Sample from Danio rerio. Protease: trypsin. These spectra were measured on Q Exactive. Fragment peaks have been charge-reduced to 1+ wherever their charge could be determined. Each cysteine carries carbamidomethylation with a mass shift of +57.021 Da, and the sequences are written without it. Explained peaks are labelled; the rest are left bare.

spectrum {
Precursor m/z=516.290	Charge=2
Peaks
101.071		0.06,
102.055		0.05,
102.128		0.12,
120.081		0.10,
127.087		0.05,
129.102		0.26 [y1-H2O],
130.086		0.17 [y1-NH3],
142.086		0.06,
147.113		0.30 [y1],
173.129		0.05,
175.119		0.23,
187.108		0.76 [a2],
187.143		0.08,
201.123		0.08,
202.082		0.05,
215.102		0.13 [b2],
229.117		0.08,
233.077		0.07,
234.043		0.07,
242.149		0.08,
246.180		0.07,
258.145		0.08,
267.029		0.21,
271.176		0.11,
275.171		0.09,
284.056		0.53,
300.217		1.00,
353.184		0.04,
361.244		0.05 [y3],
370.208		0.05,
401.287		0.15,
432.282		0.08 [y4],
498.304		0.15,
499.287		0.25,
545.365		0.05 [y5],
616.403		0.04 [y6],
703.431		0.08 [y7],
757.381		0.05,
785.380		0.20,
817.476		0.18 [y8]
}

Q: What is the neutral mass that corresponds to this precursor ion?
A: From (m/z − 1.00728) × 2 we get 1030.565 Da.

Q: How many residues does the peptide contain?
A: 10 residues in total.

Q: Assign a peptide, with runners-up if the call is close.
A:
#1 DVNSAIATIK (0.99)

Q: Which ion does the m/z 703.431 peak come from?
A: m/z 703.431 is y7: the last 7 residues (SAIATIK), charge 1+.